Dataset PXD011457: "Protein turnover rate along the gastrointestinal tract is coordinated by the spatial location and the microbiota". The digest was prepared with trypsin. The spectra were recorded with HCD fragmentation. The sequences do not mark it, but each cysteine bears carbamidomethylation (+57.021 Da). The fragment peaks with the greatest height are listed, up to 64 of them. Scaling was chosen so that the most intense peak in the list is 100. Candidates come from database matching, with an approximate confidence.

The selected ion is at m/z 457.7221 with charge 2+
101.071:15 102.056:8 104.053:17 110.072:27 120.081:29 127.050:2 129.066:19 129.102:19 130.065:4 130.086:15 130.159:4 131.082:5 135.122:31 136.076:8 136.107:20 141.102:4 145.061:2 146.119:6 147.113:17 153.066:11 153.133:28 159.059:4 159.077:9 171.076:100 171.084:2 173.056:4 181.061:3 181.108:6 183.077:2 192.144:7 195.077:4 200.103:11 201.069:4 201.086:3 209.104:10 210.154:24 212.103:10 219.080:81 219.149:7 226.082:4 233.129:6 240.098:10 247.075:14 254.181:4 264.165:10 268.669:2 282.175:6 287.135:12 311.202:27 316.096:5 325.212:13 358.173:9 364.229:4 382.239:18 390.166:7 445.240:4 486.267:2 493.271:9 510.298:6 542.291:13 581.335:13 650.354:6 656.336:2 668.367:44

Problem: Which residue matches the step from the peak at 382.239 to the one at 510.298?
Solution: Delta = 128.059; match: glutamine (Q) (residue mass 128.059).

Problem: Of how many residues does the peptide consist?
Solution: Its length is 9 residues.

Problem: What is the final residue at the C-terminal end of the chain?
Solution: Lysine, i.e. K.

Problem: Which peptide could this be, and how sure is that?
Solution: DMSAQATGK(+6) (confident)

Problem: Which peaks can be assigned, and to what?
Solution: a2 219.080, y7 668.367, y1-H2O 135.122, y1 153.133, y3 311.202, y2 210.154, y1-NH3 136.107, y4 382.239, M immonium 104.053, Q immonium 101.071, b2 247.075, y6 581.335, internal SAQ 287.135, y5-NH3 493.271, internal SAQA 358.173, y2-H2O 192.144, y5 510.298, y7-H2O 650.354, b3-H2O 316.096, y4-H2O 364.229

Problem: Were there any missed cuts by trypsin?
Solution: Count: 0.

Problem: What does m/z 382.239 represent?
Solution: The m/z 382.239 peak is y4, meaning the last 4 residues (ATGK), charge 1+.

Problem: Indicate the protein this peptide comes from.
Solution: Alanine--tRNA ligase, cytoplasmic (Aars1, Q8BGQ7), residues 935 to 943.

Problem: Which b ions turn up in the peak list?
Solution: b2.